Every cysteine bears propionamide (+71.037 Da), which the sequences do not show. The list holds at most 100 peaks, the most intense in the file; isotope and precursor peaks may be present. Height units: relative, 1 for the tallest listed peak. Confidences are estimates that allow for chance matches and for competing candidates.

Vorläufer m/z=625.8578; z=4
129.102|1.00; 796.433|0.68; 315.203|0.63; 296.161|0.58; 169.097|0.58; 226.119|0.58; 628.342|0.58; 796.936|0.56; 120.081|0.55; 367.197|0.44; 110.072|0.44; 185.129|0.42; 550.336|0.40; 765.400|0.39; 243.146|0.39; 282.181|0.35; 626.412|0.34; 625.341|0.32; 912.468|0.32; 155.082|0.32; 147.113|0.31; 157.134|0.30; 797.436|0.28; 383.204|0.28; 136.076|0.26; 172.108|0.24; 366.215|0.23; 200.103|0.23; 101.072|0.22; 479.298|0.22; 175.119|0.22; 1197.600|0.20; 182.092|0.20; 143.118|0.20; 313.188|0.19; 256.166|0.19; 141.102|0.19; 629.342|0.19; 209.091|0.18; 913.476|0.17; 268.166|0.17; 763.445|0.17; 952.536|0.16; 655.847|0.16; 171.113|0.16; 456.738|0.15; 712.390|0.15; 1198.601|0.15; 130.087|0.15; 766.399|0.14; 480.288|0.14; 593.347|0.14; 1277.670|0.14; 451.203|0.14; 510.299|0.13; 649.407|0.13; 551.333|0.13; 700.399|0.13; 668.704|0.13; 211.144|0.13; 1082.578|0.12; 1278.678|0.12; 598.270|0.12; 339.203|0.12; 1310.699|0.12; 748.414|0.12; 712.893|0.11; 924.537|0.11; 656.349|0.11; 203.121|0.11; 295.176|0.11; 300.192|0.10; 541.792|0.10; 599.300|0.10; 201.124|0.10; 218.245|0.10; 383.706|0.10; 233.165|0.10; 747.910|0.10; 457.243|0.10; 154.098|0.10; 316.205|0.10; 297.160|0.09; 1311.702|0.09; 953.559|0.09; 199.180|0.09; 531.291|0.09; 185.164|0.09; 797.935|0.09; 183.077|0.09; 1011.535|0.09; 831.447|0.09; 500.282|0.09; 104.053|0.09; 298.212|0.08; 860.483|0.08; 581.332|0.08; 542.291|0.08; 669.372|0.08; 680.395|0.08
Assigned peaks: 147.11: y_1, 315.20: y_3, 500.28: y_5, 628.34: y_7, 765.40: y_8, 383.20: y_8^2, 912.47: y_9, 456.74: y_9^2, 1011.54: y_10, 1082.58: y_11, 541.79: y_11^2, 1197.60: y_12, 599.30: y_12^2, 655.85: y_13^2, 712.39: y_14^2, 747.91: y_15^2, 796.43: y_16^2, 531.29: y_16^3, 860.48: y_17^2, 668.70: y_20^3, 200.10: b_2, 313.19: b_3, 129.10: y_1-H2O, 130.09: y_1-NH3, 201.12: y_2-NH3, 182.09: b_2-H2O, 183.08: b_2-NH3, 295.18: b_3-H2O, 296.16: b_3-NH3, 366.22: b_4-H2O, 367.20: b_4-NH3, 479.30: b_5-H2O, 550.34: b_6-H2O, 649.41: b_7-H2O, 763.45: b_8-H2O, 101.07: a_1, 172.11: a_2, 141.10: int PA-CO, 143.12: int AV-CO, 157.13: int AL-CO, 169.10: int PA, 171.11: int AV, 185.13: int AL, 226.12: int QP, 243.15: int NK, 256.17: int ALA, 282.18: int PAI, 298.21: int LAL, 581.33: int PAIIDA, 110.07: Imm-H, 120.08: Imm-F, 316.21: y_3+i, 383.71: y_8^2+i, 457.24: y_9^2+i, 542.29: y_11^2+i, 629.34: y_7+i, 656.35: y_13^2+i, 712.89: y_14^2+i, 748.41: y_15^2+i, 766.40: y_8+i, 796.94: y_16^2+i, 797.44: y_16^2+2i, 797.94: y_16^2+3i, 913.48: y_9+i, 1198.60: y_12+i
Leading candidate: QALALAVNKPAIIDAVFHGAGQPAK 99%
PTMs: none; Elemental formula: C114H186N32O31; Calculated monoisotopic mass: 2499.3962 Da; Share of listed intensity explained: 77%; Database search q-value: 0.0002; Measured neutral mass: 2499.402 Da; Order taken from the database: Q1-A2, A4-L5, A6-N8, G19-A20, G21-Q22, P23-A24

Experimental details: Digest: trypsin. Acquisition instrument: Q Exactive.